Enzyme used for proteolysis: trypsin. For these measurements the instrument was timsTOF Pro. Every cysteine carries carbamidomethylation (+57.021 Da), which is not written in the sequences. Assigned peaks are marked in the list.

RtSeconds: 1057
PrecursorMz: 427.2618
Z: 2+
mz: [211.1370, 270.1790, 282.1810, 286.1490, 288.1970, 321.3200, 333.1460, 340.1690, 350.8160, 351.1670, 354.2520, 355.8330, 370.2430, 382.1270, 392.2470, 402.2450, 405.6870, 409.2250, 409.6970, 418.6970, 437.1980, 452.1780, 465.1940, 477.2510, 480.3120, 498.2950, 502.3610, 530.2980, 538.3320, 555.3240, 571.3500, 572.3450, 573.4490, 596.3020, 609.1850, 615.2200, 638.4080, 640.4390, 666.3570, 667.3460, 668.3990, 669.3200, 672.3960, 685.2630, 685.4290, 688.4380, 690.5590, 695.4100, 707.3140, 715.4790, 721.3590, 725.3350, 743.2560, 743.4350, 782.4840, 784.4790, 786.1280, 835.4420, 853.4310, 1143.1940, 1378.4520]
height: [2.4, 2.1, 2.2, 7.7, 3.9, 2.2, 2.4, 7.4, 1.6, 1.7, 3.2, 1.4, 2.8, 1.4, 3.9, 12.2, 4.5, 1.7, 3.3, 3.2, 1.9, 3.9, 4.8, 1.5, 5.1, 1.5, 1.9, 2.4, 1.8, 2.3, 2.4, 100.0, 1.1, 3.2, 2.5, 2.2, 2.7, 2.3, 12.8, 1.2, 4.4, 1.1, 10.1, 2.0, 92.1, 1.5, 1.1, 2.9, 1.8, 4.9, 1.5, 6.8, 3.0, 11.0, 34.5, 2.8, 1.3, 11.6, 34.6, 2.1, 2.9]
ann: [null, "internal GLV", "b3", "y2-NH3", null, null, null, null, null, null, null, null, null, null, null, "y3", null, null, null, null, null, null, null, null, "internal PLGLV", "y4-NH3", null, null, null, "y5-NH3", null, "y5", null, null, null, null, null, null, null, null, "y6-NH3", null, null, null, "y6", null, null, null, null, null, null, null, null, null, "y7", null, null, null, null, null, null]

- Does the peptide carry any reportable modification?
  No, nothing to report.

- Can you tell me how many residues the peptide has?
  It has 8 residues.

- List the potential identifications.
  APLGLVQR (prob. 95%)

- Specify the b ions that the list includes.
  b3.

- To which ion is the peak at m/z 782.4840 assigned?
  For m/z 782.4840, the assignment is y7: the last 7 residues (PLGLVQR), charge 1+.